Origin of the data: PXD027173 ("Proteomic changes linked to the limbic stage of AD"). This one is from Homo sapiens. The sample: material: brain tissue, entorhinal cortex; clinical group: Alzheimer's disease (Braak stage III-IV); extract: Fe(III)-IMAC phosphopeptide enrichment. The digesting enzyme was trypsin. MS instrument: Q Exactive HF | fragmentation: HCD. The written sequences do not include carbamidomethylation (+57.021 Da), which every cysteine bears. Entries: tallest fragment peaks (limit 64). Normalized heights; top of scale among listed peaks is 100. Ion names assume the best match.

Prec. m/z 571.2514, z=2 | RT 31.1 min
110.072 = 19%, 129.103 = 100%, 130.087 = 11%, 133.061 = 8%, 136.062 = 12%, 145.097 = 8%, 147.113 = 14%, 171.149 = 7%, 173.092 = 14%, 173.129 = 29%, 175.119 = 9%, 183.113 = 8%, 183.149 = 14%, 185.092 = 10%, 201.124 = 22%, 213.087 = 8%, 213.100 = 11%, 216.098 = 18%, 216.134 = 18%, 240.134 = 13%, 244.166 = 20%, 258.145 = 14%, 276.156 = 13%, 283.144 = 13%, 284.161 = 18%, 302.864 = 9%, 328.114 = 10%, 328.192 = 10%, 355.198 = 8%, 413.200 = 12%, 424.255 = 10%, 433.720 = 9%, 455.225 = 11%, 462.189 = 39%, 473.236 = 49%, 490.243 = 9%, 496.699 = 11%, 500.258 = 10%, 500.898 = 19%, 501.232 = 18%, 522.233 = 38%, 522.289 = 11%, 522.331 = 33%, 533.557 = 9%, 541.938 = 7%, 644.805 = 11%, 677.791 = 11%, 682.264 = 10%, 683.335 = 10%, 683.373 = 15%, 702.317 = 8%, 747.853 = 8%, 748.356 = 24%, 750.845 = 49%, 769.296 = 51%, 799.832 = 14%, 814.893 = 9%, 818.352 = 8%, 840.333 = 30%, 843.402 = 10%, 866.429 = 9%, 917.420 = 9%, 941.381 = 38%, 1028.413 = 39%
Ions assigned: 147.113 y1; 244.166 y2; 522.233 y4; 682.264 y5; 769.296 y6; 840.333 y7; 941.381 y8; 1028.413 y9; 201.124 b2; 129.103 y1-H2O; 130.087 y1-NH3; 424.255 y4-H3PO4; 843.402 y8-H3PO4; 462.189 y8-H2O^2; 183.113 b2-H2O; 284.161 b3-H2O; 355.198 b4-H2O; 173.129 a2
Candidate: LSTASCPT[+79.9663]PK
Reliability: almost certain, 99%
PTMs: phosphorylation on T8
Precursor error: -0.3 ppm
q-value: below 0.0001
Taxon: Homo sapiens
Residues the ladder does not order: P7-T8